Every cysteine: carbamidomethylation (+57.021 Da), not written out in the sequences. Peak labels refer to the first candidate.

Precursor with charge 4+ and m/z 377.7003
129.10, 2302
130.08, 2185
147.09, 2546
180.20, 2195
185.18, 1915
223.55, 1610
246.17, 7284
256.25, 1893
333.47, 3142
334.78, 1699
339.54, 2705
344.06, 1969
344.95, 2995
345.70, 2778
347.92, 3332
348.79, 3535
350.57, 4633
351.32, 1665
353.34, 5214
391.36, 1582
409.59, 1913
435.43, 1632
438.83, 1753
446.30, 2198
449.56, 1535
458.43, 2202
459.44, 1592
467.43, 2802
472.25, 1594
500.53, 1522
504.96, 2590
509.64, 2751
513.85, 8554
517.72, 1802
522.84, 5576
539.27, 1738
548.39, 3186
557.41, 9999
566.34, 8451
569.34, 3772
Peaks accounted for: y1 147.09, y2 246.17, y4 446.30, y8^2 467.43, y9^2 517.72, y1-H2O 129.10
Best match: EKSETEKETSLVK (confidence 99%)
Elemental formula: C63H110N16O26 | Mass error: -3.7 ppm | Cleavages seen: 5 of 12 | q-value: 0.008 | Protein's organism: Mus musculus | Order taken from the database: E1-E4, E6-T9, S10-L11

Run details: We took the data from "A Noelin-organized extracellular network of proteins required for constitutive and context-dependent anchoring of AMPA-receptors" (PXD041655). Species listed for the study: Mus musculus and Rattus norvegicus. Peptides were generated by digestion with trypsin. Ions fragmented via CID. Fragment m/z values are accurate only to about 0.5.